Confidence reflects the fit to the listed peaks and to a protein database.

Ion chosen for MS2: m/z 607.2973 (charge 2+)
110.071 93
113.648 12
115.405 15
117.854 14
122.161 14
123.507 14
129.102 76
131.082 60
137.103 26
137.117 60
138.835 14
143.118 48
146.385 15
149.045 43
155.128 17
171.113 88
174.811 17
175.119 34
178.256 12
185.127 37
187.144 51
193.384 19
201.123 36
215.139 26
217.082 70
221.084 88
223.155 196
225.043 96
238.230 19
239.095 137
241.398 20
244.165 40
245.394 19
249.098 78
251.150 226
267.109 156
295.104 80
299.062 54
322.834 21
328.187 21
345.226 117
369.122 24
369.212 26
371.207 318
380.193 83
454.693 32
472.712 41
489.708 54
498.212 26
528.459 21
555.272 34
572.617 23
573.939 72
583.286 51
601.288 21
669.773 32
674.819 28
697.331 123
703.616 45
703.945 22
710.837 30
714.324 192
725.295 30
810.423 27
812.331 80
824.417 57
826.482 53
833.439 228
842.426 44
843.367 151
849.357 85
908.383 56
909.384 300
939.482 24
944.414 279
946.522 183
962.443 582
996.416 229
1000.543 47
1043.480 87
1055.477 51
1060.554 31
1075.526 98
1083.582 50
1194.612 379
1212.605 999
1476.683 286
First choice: VAVTEGC[Carbamidomethyl]QPSR[Label:13C(6)15N(4)] (prob. 80%) or something unlisted (prob. 20%)
Measured neutral mass: 1212.580 Da
Marked peaks: 143.118 (a2) | 171.113 (b2) | 185.127 (y1) | 369.212 (y3) | 472.712 (y8(2+)) | 714.324 (y6) | 843.367 (y7) | 944.414 (y8) | 1043.480 (y9)

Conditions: Species of origin: Homo sapiens. The study identifies proteins that interact with PD-1 in Jurkat T cells expressing Twin-Strep-tagged PD-1 after contact with SILAC heavy-labelled Raji B cells, expressing or lacking PD-L1, that present the superantigen SEE. Cells were analysed before stimulation and after 2 min of stimulation, in three independent replicates. Sample details: strain: Jurkat T cells with heavy-labelled Raji B cells; material: PD-1-OST affinity-purified complexes from cell lysate; extract: Strep-Tactin affinity purification. Digested with trypsin. The mass spectrometer was Orbitrap Fusion Lumos. Note that fragments of known charge are reported as if singly charged.